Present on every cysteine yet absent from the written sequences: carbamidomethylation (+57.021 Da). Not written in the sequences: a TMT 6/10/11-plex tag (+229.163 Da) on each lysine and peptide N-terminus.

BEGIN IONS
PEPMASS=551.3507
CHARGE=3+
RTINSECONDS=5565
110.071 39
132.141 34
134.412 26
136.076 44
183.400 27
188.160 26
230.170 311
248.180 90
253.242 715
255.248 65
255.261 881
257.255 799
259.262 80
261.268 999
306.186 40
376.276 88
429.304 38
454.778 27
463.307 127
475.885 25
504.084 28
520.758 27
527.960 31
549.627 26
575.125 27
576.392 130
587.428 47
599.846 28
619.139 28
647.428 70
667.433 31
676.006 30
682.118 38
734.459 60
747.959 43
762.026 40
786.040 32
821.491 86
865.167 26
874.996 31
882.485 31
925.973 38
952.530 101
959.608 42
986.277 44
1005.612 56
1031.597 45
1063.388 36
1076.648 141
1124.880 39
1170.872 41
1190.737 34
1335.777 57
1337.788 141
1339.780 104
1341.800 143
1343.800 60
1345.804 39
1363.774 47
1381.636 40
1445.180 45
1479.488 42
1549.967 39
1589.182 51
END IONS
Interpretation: KIMSSALSK
Probability: 0.90
Mods: only the fixed ones
Molecular formula: C65[13C]12H137N14[15N]3O19S
Calculated monoisotopic mass: 1651.0311 Da
Matched intensity: 18%
Order not fixed by the main ion series: none
Marked peaks: 230.17 (cleaved tag), 376.28 (y1+), 463.31 (y2+), 576.39 (y3+), 587.43 (b1+), 647.43 (y4+), 734.46 (y5+), 821.49 (y6+), 952.53 (y7+), 1005.61 (b5+), 1076.65 (b6+)

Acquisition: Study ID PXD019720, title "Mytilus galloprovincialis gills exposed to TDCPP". This one is from Mytilus galloprovincialis. Recorded for this sample: run type: fraction series; material: gills; mixed conditions: control, solvent control (acetone) and TDCPP 10 µg/L at 7 and 28 days; extract: high pH reversed-phase peptide fraction; fraction: fraction 8. Digested with trypsin. Instrument: LTQ Orbitrap Elite.